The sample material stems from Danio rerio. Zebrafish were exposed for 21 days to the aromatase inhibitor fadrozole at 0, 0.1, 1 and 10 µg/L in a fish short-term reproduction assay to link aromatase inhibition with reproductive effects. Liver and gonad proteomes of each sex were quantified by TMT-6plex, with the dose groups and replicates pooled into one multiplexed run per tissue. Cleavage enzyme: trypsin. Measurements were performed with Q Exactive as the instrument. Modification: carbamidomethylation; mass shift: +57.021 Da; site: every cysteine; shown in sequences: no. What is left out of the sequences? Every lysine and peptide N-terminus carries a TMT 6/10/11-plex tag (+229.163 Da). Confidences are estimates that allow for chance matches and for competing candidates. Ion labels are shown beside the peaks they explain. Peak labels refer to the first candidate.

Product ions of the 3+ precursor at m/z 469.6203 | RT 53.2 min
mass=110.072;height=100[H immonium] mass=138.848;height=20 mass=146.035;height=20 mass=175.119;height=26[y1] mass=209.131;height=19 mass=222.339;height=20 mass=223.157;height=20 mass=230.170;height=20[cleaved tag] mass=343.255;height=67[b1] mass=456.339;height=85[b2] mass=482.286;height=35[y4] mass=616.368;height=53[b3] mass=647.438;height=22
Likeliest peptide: ILCLPVHGIR (confident, 99%)
Monoisotopic mass: 1405.8431 Da
Matched intensity: 76%
Backbone bonds with an ion: 5 of 9
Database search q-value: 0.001
Protein match: Inositol-1-monophosphatase (impa1, Q6DGB2)
Residues: 182-191
Neutral mass: 1405.839 Da